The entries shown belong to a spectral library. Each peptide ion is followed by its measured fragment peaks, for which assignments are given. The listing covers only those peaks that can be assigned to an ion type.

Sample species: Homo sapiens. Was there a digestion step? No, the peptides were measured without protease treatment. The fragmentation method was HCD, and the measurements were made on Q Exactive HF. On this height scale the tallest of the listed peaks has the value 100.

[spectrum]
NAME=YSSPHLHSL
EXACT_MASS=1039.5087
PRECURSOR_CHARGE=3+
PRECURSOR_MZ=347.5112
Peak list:
86.097 : 72 "Imm-L/I"
110.072 : 25 "Imm-H"
132.102 : 14 "y1"
136.076 : 100 "Imm-Y"
147.077 : 14 "int. SS-28"
175.072 : 10 "int. SS"
201.124 : 6 "y2-18"
219.134 : 9 "y2"
235.119 : 7 "int. PH"
251.150 : 6 "int. HL"
303.672 : 10 "y5^2"
343.193 : 11 "y6-18^2"
352.198 : 38 "y6^2"
356.193 : 6 "y3"
439.229 : 6 "y8^2"
469.278 : 5 "y4"
703.388 : 8 "y6"
P(correct): 0.99

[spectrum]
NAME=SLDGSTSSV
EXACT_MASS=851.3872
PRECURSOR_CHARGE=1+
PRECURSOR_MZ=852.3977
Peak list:
86.097 : 34 "Imm-L/I"
173.129 : 84 "a2"
187.108 : 49 "y2-18"
201.124 : 96 "b2"
205.119 : 72 "y2"
242.078 : 38 "int. DGS-18"
260.088 : 65 "int. DGS"
292.151 : 50 "y3"
316.151 : 54 "b3"
355.162 : 44 "b4-18"
373.172 : 100 "b4"
393.199 : 34 "y4"
442.192 : 77 "b5-18"
460.204 : 53 "b5"
543.242 : 62 "b6-18"
630.274 : 33 "b7-18"
P(correct): 0.99

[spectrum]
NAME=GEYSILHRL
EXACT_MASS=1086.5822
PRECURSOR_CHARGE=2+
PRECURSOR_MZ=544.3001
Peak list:
84.045 : 8 "Imm-E-18"
86.097 : 82 "Imm-L/I"
102.056 : 13 "Imm-E"
110.072 : 9 "Imm-H"
132.102 : 37 "y1"
136.076 : 100 "Imm-Y"
159.077 : 27 "a2"
173.129 : 9 "int. SI-28"
187.072 : 23 "b2"
201.124 : 10 "int. SI"
288.204 : 9 "y2"
350.135 : 8 "b3"
369.736 : 8 "y6^2"
419.155 : 8 "b4-18"
425.262 : 25 "y3"
451.267 : 16 "y7^2"
538.347 : 45 "y4"
651.430 : 20 "y5"
738.464 : 47 "y6"
901.527 : 21 "y7"
P(correct): 0.99

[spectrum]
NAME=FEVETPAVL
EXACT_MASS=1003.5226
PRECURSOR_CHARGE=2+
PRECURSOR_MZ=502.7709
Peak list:
70.066 : 27 "Imm-P"
72.082 : 100 "Imm-V"
86.097 : 65 "Imm-L/I"
120.081 : 18 "Imm-F"
132.102 : 70 "y1"
231.171 : 17 "y2"
249.124 : 9 "a2"
268.166 : 12 "int. PAV"
277.118 : 23 "b2"
330.166 : 7 "int. VET"
376.188 : 11 "b3"
588.268 : 10 "b5-18"
606.277 : 19 "b5"
756.358 : 8 "b7-18"
774.369 : 13 "b7"
P(correct): 0.99

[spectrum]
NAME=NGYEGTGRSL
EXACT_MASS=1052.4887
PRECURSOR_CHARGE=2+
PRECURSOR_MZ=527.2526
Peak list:
84.045 : 10 "Imm-E-18"
86.097 : 44 "Imm-L/I"
87.056 : 12 "a1"
102.056 : 16 "Imm-E"
132.102 : 22 "y1"
136.076 : 100 "Imm-Y"
144.077 : 15 "a2"
172.072 : 48 "b2"
265.118 : 8 "int. YE-28"
293.113 : 8 "int. YE"
301.164 : 8 "int. GRS"
318.109 : 11 "b3-17"
335.135 : 42 "b3"
432.258 : 19 "y4"
533.307 : 11 "y5"
590.326 : 94 "y6"
701.356 : 24 "y7-18"
719.369 : 87 "y7"
882.433 : 17 "y8"
P(correct): 0.99